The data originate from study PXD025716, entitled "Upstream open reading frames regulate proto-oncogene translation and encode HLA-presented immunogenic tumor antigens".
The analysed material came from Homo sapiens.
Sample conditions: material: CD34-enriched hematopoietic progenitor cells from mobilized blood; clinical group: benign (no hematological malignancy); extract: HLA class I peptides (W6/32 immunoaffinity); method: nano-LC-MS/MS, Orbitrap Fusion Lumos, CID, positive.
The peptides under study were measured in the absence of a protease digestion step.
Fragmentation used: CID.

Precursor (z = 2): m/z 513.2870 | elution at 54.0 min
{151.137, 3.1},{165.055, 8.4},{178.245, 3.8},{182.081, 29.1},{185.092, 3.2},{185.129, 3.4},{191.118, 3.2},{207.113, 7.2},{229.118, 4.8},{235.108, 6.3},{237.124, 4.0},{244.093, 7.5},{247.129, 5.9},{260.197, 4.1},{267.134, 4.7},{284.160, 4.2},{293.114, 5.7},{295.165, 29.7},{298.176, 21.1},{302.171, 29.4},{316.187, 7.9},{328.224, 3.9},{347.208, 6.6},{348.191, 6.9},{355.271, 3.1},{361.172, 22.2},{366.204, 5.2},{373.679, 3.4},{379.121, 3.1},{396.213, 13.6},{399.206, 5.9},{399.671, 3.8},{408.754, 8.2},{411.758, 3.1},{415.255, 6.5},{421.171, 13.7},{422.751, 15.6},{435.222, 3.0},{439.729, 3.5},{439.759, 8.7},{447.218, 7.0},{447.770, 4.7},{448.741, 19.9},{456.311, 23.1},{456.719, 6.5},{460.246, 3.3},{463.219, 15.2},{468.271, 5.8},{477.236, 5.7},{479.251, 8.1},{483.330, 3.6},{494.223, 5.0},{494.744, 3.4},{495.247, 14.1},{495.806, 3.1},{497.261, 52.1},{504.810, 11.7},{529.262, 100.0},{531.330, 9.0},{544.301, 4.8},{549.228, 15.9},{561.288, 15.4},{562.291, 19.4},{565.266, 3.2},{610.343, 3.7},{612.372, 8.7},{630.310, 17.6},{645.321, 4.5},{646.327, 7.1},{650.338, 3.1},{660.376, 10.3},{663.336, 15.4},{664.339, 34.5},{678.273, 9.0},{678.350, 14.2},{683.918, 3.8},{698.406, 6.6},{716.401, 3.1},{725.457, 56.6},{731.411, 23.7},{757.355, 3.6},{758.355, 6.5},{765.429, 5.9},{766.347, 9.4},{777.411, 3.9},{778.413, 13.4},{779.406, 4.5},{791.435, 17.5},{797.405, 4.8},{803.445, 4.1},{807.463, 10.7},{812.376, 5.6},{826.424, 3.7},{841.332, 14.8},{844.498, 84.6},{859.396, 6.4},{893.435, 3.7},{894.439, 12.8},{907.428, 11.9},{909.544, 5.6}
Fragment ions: 182.081 y1 +Y, 295.165 y2 +L, 366.204 y3 +A, 495.247 y4 +E, 807.463 y7 +KLA, 439.759 y8^2+ +A, 347.208 b3 +FAK, 531.330 b5 +LA, 660.376 b6 +E, 731.411 b7 +A, 844.498 b8 +L, 422.751 b8^2+, 348.191 y3-H2O, 477.236 y4-H2O, 191.118 a2
Possible peptides:
- FAKLAEALY: confident
Molecular formula: C50H76N10O13 | Mass error: +0.1 ppm | Matched intensity: 23% | Cleavages seen: 7 of 8 | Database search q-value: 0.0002 | Protein match: SNW domain-containing protein 1 (SNW1, Q13573) | Protein's organism: Homo sapiens | Residues whose order the peaks leave open: L4-A5
Probable co-eluting peptide: KILQELPSV/2 at m/z 513.81, with 302.171 y3, 355.271 b3, 415.255 y4, 483.330 b4, 544.301 y5, 612.372 b5, 725.457 b6, 909.544 b8